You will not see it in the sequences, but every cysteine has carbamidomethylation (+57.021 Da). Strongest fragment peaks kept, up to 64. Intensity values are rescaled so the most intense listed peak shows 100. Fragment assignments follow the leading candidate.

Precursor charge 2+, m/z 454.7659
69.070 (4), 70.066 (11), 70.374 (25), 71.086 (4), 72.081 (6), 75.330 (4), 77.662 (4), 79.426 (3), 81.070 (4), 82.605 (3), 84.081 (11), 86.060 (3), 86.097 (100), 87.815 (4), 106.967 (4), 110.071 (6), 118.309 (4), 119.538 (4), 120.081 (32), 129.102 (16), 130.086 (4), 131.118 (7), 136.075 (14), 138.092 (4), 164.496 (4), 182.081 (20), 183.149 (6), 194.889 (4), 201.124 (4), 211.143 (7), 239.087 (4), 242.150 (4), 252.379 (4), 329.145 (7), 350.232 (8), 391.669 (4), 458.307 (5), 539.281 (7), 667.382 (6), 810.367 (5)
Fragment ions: {"imm L/I": 86.097, "imm F": 120.081, "y1": 182.081, "imm Y": 136.075, "imm K-NH3": 84.081, "imm P": 70.066, "int PI": 211.143, "y2": 329.145, "y4": 539.281, "y5": 667.382, "int PI-CO": 183.149, "b2": 242.150}
Suggested sequence: IQKPIFY, 40%

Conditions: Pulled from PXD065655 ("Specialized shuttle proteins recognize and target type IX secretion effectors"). Organism of origin: Flavobacterium johnsoniae. The sample: strain: CJ1827 (streptomycin-resistant derivative of ATCC 17061); material: cell lysate; medium: Casitone Yeast Extract (CYE); extract: anti-GFP co-immunoprecipitation after DSSO cross-linking. For digestion, trypsin was used. The instrument in this experiment was Q Exactive Plus. Note that fragments of known charge are reported as if singly charged.